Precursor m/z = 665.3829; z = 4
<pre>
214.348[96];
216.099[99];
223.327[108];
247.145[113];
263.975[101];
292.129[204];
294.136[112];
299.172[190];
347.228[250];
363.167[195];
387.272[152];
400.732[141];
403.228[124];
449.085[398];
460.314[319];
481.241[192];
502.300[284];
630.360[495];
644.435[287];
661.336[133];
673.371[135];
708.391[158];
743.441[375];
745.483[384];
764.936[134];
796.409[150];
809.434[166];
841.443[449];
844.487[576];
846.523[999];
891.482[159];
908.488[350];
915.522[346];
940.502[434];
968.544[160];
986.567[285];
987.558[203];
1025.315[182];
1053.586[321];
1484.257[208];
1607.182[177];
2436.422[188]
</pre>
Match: VKLDQAGEVLYQALNAVTTAILTVK
Certainty: probable
Precursor mass error: +0.8 ppm
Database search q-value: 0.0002
Observed mass: 2657.502 Da
Order taken from the database: V1-E8, Y11-A13, N15-V17, A20-I21, T23-K25
Annotation: 846.523 is y8 | 841.443 is b8 | 940.502 is b9 | 745.483 is y7 | 1053.586 is b10 | 460.314 is y4 | 644.435 is y6 | 347.228 is y3 | 363.167 is YQA internal | 299.172 is ALN internal | 708.391 is b13^2 | 764.936 is b14^2

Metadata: Organism: Sus scrofa domesticus. Conditions of this sample: material: decellularized heart extracellular matrix hydrogel. Protease used: trypsin. The peptide ions were fragmented by HCD; the mass spectrometer was Q Exactive HF.